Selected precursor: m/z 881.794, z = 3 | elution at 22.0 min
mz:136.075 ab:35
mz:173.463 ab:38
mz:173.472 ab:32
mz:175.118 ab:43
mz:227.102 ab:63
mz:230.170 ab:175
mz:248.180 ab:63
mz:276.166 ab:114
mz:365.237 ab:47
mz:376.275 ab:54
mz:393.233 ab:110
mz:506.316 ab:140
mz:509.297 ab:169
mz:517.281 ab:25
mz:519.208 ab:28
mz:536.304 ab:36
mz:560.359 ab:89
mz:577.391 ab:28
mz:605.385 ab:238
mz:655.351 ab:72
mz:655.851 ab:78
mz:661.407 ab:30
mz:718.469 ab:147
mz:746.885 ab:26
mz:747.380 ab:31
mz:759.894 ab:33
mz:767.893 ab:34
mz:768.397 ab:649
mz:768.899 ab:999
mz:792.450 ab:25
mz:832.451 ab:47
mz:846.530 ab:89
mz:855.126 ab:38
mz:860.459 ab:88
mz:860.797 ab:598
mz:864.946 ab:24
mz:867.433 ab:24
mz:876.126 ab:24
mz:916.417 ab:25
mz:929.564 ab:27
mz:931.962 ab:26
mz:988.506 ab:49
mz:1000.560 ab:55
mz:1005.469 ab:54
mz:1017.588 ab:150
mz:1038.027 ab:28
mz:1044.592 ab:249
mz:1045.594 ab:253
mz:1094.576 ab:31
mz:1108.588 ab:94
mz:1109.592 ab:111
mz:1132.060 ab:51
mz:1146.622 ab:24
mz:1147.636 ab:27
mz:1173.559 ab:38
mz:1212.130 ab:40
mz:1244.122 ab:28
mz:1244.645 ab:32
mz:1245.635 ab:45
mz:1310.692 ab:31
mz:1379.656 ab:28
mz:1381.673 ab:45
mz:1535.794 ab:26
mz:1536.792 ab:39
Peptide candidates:
- [TMT6plex]-YLVLQM[Oxidation]DPEYEPGK[TMT6plex]TETR | 0.99
Formula: C112[13C]8H189N25[15N]2O37S; Monoisotopic mass: 2642.3667 Da; Protein match: Putative bifunctional purine biosynthesis protein (CTHT_0057880, G0SCN7); Protein positions: 361-378; Organism: Chaetomium thermophilum; Observed mass: 2642.360 Da; Order not fixed by the main ion series: M6-D7, P8-E9, P12-E16
Labelled peaks: 136.075 [imm(Y)]; 175.118 [y1]; 230.170 [whole tag]; 276.166 [y2]; 365.237 [a1]; 393.233 [b1]; 506.316 [b2]; 509.297 [y7++]; 519.208 [int. PEYE]; 577.391 [a3]; 605.385 [b3]; 655.351 [y9++]; 655.851 [y9++ 13C]; 718.469 [b4]; 768.397 [y11++]; 768.899 [y11++ 13C]; 846.530 [b5]; 860.459 [prec-CH4SO+++]; 876.126 [prec-NH3+++]; 929.564 [b6-CH4SO]; 1000.560 [y7-NH3]; 1017.588 [y7]; 1044.592 [b7-CH4SO]; 1045.594 [b7-CH4SO 13C]; 1108.588 [b7]; 1109.592 [b7 13C]; 1146.622 [y8]; 1535.794 [y11]; 1536.792 [y11 13C]

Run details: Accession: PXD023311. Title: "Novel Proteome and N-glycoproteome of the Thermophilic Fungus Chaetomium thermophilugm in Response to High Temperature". The sample originates from Thermochaetoides thermophila. Experimental condition: strain: CGMCC 3.17990; material: mycelium; medium: CCM medium; time: 3 days growth; temperature: 30, 50 and 55 °C mixed in one TMT set; fraction: 13. Protease used: trypsin. The mass spectrometer used was Q Exactive Plus, with HCD as the fragmentation method.